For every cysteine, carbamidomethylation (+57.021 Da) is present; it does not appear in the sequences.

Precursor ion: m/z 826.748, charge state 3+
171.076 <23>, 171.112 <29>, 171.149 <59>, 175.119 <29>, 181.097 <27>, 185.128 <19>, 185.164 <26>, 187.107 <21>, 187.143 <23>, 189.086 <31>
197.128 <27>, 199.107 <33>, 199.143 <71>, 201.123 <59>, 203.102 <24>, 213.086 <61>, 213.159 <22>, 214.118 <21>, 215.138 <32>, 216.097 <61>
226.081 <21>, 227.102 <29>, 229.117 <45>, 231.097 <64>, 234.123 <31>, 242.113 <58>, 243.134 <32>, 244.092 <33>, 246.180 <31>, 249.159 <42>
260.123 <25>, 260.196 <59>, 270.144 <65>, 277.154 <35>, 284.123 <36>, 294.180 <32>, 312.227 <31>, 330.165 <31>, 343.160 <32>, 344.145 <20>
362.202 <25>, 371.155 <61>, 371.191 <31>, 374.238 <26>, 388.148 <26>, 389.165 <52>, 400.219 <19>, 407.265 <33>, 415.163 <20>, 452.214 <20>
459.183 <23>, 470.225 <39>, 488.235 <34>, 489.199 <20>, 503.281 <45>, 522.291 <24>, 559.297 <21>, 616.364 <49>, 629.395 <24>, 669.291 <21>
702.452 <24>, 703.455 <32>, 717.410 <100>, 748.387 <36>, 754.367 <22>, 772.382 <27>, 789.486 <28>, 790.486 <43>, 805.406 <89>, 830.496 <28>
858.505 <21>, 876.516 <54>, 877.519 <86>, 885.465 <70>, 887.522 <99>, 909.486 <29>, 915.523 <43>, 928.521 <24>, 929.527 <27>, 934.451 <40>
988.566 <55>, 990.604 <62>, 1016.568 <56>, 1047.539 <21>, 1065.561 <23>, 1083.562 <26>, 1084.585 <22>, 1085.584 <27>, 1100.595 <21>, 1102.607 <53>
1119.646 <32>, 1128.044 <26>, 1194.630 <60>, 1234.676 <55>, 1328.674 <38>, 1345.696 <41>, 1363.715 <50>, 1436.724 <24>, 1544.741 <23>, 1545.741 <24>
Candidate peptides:
* SATEVLDNFGVNENTGLTLEQVK | 98%
Mods: none; Calculated monoisotopic mass: 2477.2286 Da; Bond coverage: 13 of 22; Protein's organism: Sparus aurata
Assigned peaks: y6 717.410, y8 887.522, b4-H2O 371.155, b3-H2O 242.113, y9 988.566, y10 1102.607, b4 389.165, y5 616.364, y4 503.281, y12 1345.696, b5-H2O 470.225, y12-NH3 1328.674, b5 488.235, internal-LDN 343.160, internal-LEQ 371.191, y2 246.180, internal-TEV 330.165, y7 830.496, y10-NH3 1085.584, y3 374.238, b3 260.123, internal-NENT 459.183
Probably mixed in: VKGDVDASLPTIEGDMKGPEVDIEGPEFDIK (4+, m/z 825.91): y2 260.196, b4 400.219, y4 522.291, y6 748.387, b8 772.382, y7 805.406, b9 885.465, y8 934.451, y9 1047.539, b11 1083.562, y14 1544.741

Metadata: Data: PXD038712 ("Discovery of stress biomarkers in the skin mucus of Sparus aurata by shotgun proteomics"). Derived from Sparus aurata. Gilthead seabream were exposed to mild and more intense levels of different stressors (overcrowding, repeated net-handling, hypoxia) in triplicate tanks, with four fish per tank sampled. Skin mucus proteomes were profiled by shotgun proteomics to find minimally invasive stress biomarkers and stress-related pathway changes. Protease used: trypsin. Mass spectrometer: Q Exactive.